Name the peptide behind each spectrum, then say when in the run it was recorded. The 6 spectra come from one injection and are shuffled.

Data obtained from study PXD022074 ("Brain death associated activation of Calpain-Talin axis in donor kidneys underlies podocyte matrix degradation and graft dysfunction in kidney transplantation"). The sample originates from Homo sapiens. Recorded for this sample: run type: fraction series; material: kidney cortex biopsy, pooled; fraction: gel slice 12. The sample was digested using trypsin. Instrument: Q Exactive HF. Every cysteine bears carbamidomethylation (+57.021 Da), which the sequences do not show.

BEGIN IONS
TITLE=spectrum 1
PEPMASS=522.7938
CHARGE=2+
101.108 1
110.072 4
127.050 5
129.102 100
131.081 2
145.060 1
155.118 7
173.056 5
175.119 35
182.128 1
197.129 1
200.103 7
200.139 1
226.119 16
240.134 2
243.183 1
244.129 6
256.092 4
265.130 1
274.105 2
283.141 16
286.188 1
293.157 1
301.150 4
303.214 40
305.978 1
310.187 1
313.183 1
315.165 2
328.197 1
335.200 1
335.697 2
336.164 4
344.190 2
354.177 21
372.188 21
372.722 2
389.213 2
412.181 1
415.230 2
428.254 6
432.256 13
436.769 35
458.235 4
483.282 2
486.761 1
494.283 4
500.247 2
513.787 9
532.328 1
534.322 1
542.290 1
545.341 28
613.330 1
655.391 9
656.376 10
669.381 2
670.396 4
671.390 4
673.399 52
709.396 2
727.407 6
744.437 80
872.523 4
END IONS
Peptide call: GDKAQIEKR
Est. probability: 0.99
Ions assigned:
  175.119 y(1)+ +R
  303.214 y(2)+ +K
  432.256 y(3)+ +E
  545.341 y(4)+ +I
  673.399 y(5)+ +Q
  744.437 y(6)+ +A
  372.722 y(6)++
  872.523 y(7)+ +K
  436.769 y(7)++
  494.283 y(8)++ +D
  173.056 b(2)+ +GD
  301.150 b(3)+ +K
  372.188 b(4)+ +A
  500.247 b(5)+ +Q
  613.330 b(6)+ +I
  286.188 y(2)-NH3+
  415.230 y(3)-NH3+
  655.391 y(5)-H2O+
  656.376 y(5)-NH3+
  328.197 y(5)-H2O++
  727.407 y(6)-NH3+
  428.254 y(7)-NH3++
  283.141 b(3)-H2O+
  354.177 b(4)-H2O+
  145.060 a(2)+
  513.787 precursor-H2O++
  200.103 int(AQ)
  200.139 int(KA)
  244.129 int(DK)
  315.165 int(DKA)
  101.108 immonium K
Retention time: 18.4 min

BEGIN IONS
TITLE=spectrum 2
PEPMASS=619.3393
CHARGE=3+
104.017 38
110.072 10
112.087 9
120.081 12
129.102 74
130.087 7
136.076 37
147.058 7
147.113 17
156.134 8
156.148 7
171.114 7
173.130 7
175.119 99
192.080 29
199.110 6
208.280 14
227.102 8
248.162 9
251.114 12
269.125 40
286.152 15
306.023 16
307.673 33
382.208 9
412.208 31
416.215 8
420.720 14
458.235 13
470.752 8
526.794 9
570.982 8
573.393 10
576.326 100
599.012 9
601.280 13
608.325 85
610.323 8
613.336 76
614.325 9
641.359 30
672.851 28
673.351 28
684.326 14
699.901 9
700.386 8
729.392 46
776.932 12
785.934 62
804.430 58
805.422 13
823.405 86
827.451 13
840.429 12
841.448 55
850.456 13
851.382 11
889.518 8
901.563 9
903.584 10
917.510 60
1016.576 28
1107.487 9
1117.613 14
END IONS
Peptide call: ERIIEYLVPERGPER
Est. probability: 0.99
Ions assigned:
  175.119 y(1)+ +R
  458.235 y(4)+ +GPE
  307.673 y(5)++ +R
  840.429 y(7)+ +PE
  420.720 y(7)++
  526.794 y(9)++ +LV
  608.325 y(10)++ +Y
  672.851 y(11)++ +E
  729.392 y(12)++ +I
  785.934 y(13)++ +I
  576.326 y(14)+++ +R
  286.152 b(2)+ +ER
  641.359 b(5)+ +IIE
  804.430 b(6)+ +Y
  917.510 b(7)+ +L
  1016.576 b(8)+ +V
  699.901 b(11)++ +PER
  776.932 b(13)++ +GP
  841.448 b(14)++ +E
  823.405 y(7)-NH3+
  412.208 y(7)-NH3++
  269.125 b(2)-NH3+
  382.208 b(3)-NH3+
  889.518 a(7)+
  613.336 precursor-H2O+++
  227.102 int(PE)
  112.087 immonium R-NH3
  136.076 immonium Y
  673.351 y(11)++ 13C
Retention time: 44.6 min

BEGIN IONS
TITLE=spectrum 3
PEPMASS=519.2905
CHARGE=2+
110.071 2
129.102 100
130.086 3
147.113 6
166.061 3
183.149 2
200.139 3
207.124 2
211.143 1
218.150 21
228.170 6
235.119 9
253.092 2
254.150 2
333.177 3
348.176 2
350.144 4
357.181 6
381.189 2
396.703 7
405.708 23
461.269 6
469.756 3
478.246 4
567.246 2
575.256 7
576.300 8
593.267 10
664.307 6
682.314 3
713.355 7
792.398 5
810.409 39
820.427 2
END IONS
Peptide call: VKPHDKDAK
Est. probability: 0.99
Ions assigned:
  147.113 y(1)+ +K
  218.150 y(2)+ +A
  333.177 y(3)+ +D
  461.269 y(4)+ +K
  576.300 y(5)+ +D
  713.355 y(6)+ +H
  357.181 y(6)++
  810.409 y(7)+ +P
  405.708 y(7)++
  469.756 y(8)++ +K
  228.170 b(2)+ +VK
  820.427 b(7)+
  129.102 y(1)-H2O+
  130.086 y(1)-NH3+
  200.139 y(2)-H2O+
  348.176 y(6)-H2O++
  792.398 y(7)-H2O+
  396.703 y(7)-H2O++
  211.143 b(2)-NH3+
  207.124 int(PH-CO)
  235.119 int(PH)
  253.092 int(HD)
  350.144 int(PHD)
  381.189 int(HDK)
  593.267 int(PHDKD)
  664.307 int(PHDKDA)
  110.071 immonium H
Retention time: 17.2 min

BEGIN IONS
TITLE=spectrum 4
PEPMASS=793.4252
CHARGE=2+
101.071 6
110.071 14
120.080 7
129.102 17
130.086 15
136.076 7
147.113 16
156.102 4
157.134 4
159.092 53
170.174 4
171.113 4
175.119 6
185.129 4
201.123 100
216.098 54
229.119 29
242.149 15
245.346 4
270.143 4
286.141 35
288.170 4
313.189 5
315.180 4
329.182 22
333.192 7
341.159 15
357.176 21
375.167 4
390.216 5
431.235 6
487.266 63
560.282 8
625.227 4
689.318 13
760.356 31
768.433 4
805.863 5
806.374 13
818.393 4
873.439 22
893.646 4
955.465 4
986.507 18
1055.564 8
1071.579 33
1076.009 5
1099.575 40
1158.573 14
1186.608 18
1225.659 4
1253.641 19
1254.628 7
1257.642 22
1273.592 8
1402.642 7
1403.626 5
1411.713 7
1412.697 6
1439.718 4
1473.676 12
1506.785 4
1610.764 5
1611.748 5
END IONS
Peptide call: TNLAMMRPALPGWK
Est. probability: 0.90
Ions assigned:
  147.113 y(1)+ +K
  333.192 y(2)+ +W
  390.216 y(3)+ +G
  487.266 y(4)+ +P
  768.433 y(7)+ +PAL
  1055.564 y(9)+ +MR
  1186.608 y(10)+ +M
  1257.642 y(11)+ +A
  216.098 b(2)+ +TN
  329.182 b(3)+ +L
  818.393 b(7)+
  986.507 b(9)+ +PA
  1099.575 b(10)+ +L
  1253.641 b(12)+ +PG
  1439.718 b(13)+ +W
  129.102 y(1)-H2O+
  130.086 y(1)-NH3+
  315.180 y(2)-H2O+
  1071.579 a(10)+
  1225.659 a(12)+
  157.134 int(LA-CO)
  185.129 int(LA)
  341.159 int(PGW)
  159.092 immonium W
Retention time: 51.7 min

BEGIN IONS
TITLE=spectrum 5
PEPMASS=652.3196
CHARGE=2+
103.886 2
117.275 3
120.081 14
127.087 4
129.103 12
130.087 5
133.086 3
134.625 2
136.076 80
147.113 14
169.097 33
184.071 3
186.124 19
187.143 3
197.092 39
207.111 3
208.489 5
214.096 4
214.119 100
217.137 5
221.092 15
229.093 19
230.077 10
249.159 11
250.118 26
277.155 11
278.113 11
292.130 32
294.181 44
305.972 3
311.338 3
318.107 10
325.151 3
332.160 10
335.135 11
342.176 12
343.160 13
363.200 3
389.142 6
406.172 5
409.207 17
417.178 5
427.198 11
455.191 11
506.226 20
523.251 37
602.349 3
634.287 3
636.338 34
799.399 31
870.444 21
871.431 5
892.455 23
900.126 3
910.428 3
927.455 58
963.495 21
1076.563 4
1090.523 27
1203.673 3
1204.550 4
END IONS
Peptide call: VNYGAYINDFK
Est. probability: 0.99
Ions assigned:
  147.113 y(1)+ +K
  294.181 y(2)+ +F
  409.207 y(3)+ +D
  523.251 y(4)+ +N
  636.338 y(5)+ +I
  799.399 y(6)+ +Y
  870.444 y(7)+ +A
  927.455 y(8)+ +G
  1090.523 y(9)+ +Y
  1204.550 y(10)+ +N
  214.119 b(2)+ +VN
  129.103 y(1)-H2O+
  130.087 y(1)-NH3+
  277.155 y(2)-NH3+
  506.226 y(4)-NH3+
  910.428 y(8)-NH3+
  197.092 b(2)-NH3+
  417.178 b(4)-NH3+
  186.124 a(2)+
  221.092 int(YG)
  230.077 int(ND)
  250.118 int(NY-CO)
  278.113 int(NY)
  292.130 int(YGA)
  335.135 int(NYG)
  343.160 int(IND)
  406.172 int(NYGA)
  455.191 int(YGAY)
  120.081 immonium F
  136.076 immonium Y
Retention time: 51.1 min

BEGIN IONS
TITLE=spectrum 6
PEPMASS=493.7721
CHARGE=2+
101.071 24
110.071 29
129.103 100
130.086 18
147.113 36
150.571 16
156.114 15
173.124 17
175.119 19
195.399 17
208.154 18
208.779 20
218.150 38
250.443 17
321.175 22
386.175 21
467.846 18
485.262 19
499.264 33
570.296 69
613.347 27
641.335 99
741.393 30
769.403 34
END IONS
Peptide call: VRGADAAQAK
Est. probability: 0.99
Ions assigned:
  147.113 y(1)+ +K
  218.150 y(2)+ +A
  499.264 b(5)+
  570.296 b(6)+ +A
  641.335 b(7)+ +A
  321.175 b(7)++
  769.403 b(8)+ +Q
  129.103 y(1)-H2O+
  130.086 y(1)-NH3+
  485.262 precursor-NH3++
  101.071 immonium Q
Retention time: 18.9 min